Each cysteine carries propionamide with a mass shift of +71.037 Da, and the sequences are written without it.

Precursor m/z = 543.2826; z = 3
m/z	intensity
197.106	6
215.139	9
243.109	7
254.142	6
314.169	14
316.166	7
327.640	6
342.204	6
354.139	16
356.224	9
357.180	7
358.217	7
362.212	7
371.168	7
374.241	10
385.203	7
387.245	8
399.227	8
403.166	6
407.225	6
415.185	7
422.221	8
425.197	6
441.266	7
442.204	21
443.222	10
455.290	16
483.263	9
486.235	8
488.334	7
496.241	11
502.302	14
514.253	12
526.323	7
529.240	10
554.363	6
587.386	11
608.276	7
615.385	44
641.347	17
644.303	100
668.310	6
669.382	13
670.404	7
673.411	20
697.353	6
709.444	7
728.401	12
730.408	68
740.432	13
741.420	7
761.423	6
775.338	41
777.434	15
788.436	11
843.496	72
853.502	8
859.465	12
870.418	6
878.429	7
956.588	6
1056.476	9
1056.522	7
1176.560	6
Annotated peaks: y2 +SH at 243.109, y3 +Q at 371.168, y4 +A at 442.204, y6 +TT at 644.303, y7 +M at 775.338, b3 +IIE at 356.224, b4 +V at 455.290, b5 +V at 554.363, b6 +D at 669.382, b7 +A at 740.432, b8 +I at 853.502, y3-NH3 at 354.139, y8-H2O at 870.418, y10-H2O at 1056.476, y10-NH3++ at 529.240, int(VVD) at 314.169, int(IEV) at 342.204, int(VDAI) at 399.227
Interpretation: IIEVVDAIMTTAQSH, 99%
Modifications: none
Calculated monoisotopic mass: 1626.8287 Da
Error: -1.7 ppm
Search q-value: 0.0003
From protein: ATP-dependent 6-phosphofructokinase, platelet type (PFKP, Q01813)
Position in protein: 194-208
Precursor neutral mass: 1626.826 Da
Termini: one end was not made by the enzyme
Order not shown by the fragments: I1-E3, S14-H15

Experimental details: Species: Homo sapiens. Conditions of this sample: material: cerebral cortex; clinical group: chronic traumatic encephalopathy; extract: sarkosyl-insoluble fraction. Enzyme: trypsin. Instrument: timsTOF Pro.